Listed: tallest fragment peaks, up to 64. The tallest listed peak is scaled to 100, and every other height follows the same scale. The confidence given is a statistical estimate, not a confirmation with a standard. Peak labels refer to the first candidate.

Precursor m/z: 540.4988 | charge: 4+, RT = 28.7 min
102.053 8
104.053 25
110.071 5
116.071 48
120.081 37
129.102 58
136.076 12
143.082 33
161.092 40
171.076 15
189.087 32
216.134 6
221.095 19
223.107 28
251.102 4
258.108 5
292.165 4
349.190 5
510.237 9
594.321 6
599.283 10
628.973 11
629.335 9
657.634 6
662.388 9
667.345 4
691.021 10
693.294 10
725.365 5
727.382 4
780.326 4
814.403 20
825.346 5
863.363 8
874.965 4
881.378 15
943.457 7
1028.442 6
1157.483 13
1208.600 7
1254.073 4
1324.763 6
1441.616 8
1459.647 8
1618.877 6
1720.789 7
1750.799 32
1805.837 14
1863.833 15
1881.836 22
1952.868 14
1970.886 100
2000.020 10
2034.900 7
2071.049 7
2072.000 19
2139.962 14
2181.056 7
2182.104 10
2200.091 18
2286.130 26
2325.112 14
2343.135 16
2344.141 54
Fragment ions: M immonium at 104.053; F immonium at 120.081; Y immonium at 136.076; a2 at 161.092; b2-H2O at 171.076; b2 at 189.087; y2 at 221.095; b3-H2O at 258.108; y3 at 349.190; SYKM internal at 510.237; y5 at 599.283; y17+++ at 657.634; y6 at 727.382; y7 at 814.403; b8-H2O at 863.363; b8 at 881.378; y8 at 943.457; y15 at 1720.789; y17-H2O at 1952.868; y17 at 1970.886
Proposed peptides: {"STSYNRGDSTFESKSYKMA": 0.99}
Modifications: none; Calculated monoisotopic mass: 2157.9637 Da; Matched intensity: 39%; Protein: Fibrinogen alpha chain (FGA, P02671); Protein positions: 586-604; Residues whose order the peaks leave open: S1-T2, S3-Y4, N5-D8, S9-F11, S15-Y16, M18-A19

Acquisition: Biological source: Homo sapiens. The peptides were measured without protease digestion. Mass spectrometer: Q Exactive.